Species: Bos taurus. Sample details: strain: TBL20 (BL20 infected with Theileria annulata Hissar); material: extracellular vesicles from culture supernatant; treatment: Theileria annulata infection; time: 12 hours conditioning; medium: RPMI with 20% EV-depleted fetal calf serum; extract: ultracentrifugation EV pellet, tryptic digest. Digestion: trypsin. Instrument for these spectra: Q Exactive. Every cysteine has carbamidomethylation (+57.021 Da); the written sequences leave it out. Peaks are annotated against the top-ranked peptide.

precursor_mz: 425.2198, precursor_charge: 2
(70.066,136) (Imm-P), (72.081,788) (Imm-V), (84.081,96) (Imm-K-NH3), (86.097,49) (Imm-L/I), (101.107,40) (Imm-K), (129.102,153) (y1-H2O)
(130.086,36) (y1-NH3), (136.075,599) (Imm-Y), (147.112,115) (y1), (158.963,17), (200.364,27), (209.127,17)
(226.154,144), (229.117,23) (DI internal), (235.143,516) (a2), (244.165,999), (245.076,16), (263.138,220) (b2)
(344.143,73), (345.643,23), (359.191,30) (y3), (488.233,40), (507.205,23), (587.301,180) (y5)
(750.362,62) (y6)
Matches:
  VYDIPDK	moderate
  VYDIDPK	very low
Observed mass: 848.425 Da